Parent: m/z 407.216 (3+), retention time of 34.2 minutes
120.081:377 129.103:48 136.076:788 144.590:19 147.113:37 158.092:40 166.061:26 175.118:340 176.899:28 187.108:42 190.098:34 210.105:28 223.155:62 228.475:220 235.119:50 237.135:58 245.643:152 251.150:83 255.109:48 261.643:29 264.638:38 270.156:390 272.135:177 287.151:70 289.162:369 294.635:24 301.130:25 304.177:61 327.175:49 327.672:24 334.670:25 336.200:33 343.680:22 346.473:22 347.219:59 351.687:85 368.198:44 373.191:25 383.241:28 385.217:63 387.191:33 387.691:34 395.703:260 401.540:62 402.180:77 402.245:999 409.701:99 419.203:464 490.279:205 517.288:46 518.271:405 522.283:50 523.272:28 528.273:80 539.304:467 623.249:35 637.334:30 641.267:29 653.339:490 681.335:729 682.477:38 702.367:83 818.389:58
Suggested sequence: FRDVYHLNR
Reliability: very strong
PTMs: none
Calculated mass: 1218.6258 Da
Bond coverage: 7 of 8
Residues the ladder does not order: F1-R2
Matched peaks: y1 at 175.118 | y2 at 289.162 | y3 at 402.245 | y4 at 539.304 | y4 2+ at 270.156 | y5 at 702.367 | y5 2+ at 351.687 | b2 at 304.177 | b3 at 419.203 | b3 2+ at 210.105 | b4 at 518.271 | b5 at 681.335 | b6 at 818.389 | b6 2+ at 409.701 | y1-NH3 at 158.092 | y2-NH3 at 272.135 | y3-NH3 at 385.217 | y4-NH3 2+ at 261.643 | y8-NH3 2+ at 528.273 | b2-NH3 at 287.151 | b3-NH3 at 402.180 | a4 at 490.279 | a5 at 653.339 | precursor-NH3 3+ at 401.540 | internal HL-CO at 223.155 | internal HL at 251.150 | internal YH at 301.130 | immonium F at 120.081 | immonium Y at 136.076

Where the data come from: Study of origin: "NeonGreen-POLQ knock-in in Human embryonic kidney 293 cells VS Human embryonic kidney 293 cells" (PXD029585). Material from Homo sapiens was analysed. The sample: strain: HEK-293T; material: nuclear extract; extract: mNeonGreen-Trap immunoprecipitation. For digestion, trypsin was used. Fragmentation by HCD; spectra measured on Orbitrap Exploris 480.